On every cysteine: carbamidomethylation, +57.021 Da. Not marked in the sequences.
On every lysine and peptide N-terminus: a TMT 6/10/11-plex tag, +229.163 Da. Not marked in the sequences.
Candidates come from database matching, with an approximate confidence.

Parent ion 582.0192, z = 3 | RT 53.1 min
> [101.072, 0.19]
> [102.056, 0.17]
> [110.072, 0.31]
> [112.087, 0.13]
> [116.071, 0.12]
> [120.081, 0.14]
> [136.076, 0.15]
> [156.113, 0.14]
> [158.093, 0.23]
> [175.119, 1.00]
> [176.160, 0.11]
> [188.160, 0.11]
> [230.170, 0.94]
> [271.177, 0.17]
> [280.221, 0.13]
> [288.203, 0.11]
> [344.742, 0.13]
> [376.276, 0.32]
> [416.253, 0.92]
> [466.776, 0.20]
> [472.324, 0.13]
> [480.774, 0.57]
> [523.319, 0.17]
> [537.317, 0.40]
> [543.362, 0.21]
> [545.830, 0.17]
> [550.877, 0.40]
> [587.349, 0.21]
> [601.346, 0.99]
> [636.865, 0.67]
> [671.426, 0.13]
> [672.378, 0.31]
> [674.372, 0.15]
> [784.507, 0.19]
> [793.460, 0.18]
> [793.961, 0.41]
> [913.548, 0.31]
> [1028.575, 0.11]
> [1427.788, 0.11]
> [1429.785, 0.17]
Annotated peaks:
- y1 +R, 175.119
- y2 +L, 288.203
- y4 +AL, 472.324
- y5 +A, 543.362
- y6 +Q, 671.426
- y7 +L, 784.507
- y8 +E, 913.548
- y9 +D, 1028.575
- b3++ +KED, 416.253
- b4++ +E, 480.774
- b5++ +L, 537.317
- b6++ +Q, 601.346
- b7++ +A, 636.865
- b8++ +A, 672.378
- y1-NH3, 158.093
- y2-NH3, 271.177
- imm Q, 101.072
- imm E, 102.056
- imm R-NH3, 112.087
- cleaved tag, 230.170
Proposed peptide: KEDELQAALLR [99%]
Modifications: only the fixed ones; Monoisotopic mass: 1743.0296 Da; Precursor error: +3.5 ppm; Matched intensity: 67%; Backbone bonds with an ion: 9 of 10; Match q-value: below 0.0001; From protein: Myosin-14 (Myh14, Q6URW6); Location: 1109-1119; Protein's organism: Mus musculus; Measured neutral mass: 1743.036 Da

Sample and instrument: The material is from Mus musculus. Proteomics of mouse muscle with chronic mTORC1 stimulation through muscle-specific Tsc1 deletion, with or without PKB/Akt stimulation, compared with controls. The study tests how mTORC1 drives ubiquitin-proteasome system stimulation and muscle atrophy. The sample: material: skeletal muscle. The proteins underwent trypsin digestion. The peptides were measured on Q Exactive HF.